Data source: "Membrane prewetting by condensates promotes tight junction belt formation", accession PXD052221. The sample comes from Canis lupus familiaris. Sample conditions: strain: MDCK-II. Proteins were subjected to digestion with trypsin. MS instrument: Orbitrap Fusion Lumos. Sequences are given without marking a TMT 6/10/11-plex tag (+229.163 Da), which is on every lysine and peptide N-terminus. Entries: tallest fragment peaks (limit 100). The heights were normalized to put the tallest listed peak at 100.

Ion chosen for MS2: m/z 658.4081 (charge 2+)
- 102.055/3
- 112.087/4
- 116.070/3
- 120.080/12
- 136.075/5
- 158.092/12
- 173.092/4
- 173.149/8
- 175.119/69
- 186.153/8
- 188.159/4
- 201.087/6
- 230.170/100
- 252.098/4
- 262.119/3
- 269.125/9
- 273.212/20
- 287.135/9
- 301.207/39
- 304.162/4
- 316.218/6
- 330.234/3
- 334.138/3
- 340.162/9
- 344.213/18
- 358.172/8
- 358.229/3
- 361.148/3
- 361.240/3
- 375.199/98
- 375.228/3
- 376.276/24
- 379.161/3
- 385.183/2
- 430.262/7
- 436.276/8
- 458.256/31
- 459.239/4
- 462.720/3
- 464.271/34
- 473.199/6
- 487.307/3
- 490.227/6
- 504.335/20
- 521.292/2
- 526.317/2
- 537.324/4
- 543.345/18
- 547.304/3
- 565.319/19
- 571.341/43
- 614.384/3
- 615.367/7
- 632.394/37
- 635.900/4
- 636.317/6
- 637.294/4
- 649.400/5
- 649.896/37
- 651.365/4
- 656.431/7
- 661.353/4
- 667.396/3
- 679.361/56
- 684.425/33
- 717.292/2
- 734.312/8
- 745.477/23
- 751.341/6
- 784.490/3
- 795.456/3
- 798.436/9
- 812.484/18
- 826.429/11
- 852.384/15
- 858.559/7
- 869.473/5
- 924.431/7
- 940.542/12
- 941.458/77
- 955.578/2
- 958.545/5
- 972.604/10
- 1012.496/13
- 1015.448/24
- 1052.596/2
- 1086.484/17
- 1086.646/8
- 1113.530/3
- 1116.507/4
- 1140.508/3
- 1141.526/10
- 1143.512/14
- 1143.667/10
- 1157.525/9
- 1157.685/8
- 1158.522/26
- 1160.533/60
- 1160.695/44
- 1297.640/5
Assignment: NNLIQQK
Certainty: 0.99
Close rivals: none close
PTMs: only the fixed ones
Monoisotopic mass: 1314.8025 Da
Precursor error: -0.7 ppm
Explained intensity: 34%
Bonds covered: 6 of 6
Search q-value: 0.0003
Neutral mass: 1314.802 Da
Order taken from the database: none
Annotated peaks: tag ion = 230.170 | b_3 = 571.341 | parent-NH3 2+ = 649.896 | y_3 = 632.394 | b_4 = 684.425 | b_2 = 458.256 | y_1 = 376.276 | y_4 = 745.477 | y_2 = 504.335 | a_3 = 543.345 | b_1 = 344.213 | b_5 = 812.484 | b_6 = 940.542 | y_6 = 972.604 | y_5 = 858.559 | a_4 = 656.431 | y_3-NH3 = 615.367 | a_2 = 430.262 | a_1 = 316.218 | parent-H2O 2+ = 649.400 | y_2-NH3 = 487.307 | a_5 = 784.490 | b_5-NH3 = 795.456 | y_3-H2O = 614.384 | b_4-NH3 = 667.396 | y_6-NH3 = 955.578